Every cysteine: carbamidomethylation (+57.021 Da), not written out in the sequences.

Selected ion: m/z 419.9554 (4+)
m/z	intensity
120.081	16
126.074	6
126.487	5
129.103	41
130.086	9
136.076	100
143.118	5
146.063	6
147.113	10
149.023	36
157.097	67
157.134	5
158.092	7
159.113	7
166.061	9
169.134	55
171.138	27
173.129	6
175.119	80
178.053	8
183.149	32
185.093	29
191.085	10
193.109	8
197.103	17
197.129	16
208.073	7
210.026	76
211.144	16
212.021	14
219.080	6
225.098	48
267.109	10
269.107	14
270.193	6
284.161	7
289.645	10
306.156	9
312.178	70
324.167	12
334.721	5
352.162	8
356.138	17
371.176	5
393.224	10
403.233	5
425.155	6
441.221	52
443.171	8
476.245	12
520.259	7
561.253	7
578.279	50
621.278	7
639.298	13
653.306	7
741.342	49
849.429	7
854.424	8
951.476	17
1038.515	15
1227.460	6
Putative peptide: SPVSHMSPLYHEHR
Certainty: near certain, 99%
Mods: none
Precursor mass error: +2.1 ppm
Matched intensity: 70%
Order not fixed by the main ion series: S1-P2, S4-M6
Peak identities:
120.081	16	unassigned
126.074	6	unassigned
126.487	5	unassigned
129.103	41	unassigned
130.086	9	unassigned
136.076	100	imm Y
143.118	5	unassigned
146.063	6	unassigned
147.113	10	unassigned
149.023	36	unassigned
157.097	67	a2
157.134	5	unassigned
158.092	7	y1-NH3
159.113	7	unassigned
166.061	9	unassigned
169.134	55	PV-CO internal
171.138	27	unassigned
173.129	6	unassigned
175.119	80	y1
178.053	8	unassigned
183.149	32	PL-CO internal
185.093	29	b2
191.085	10	MS-CO internal
193.109	8	unassigned
197.103	17	SH-CO internal
197.129	16	PV internal
208.073	7	unassigned
210.026	76	unassigned
211.144	16	PL internal
212.021	14	unassigned
219.080	6	MS internal
225.098	48	SH internal
267.109	10	HE internal
269.107	14	HM internal
270.193	6	unassigned
284.161	7	b3
289.645	10	y4^2
306.156	9	VSH-H2O internal
312.178	70	y2
324.167	12	VSH internal
334.721	5	unassigned
352.162	8	unassigned
356.138	17	SHM internal
371.176	5	y5^2
393.224	10	unassigned
403.233	5	unassigned
425.155	6	unassigned
441.221	52	y3
443.171	8	SHMS internal
476.245	12	y7^2
520.259	7	unassigned
561.253	7	y4-NH3
578.279	50	y4
621.278	7	b6-H2O
639.298	13	b6
653.306	7	unassigned
741.342	49	y5
849.429	7	unassigned
854.424	8	y6
951.476	17	y7
1038.515	15	y8
1227.460	6	unassigned

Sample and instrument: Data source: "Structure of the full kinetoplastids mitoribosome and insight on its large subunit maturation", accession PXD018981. Organisms in this study: Leishmania tarentolae and Trypanosoma cruzi cruzi. Proteolysis was carried out with trypsin. Note that the data were acquired on Q Exactive with HCD fragmentation.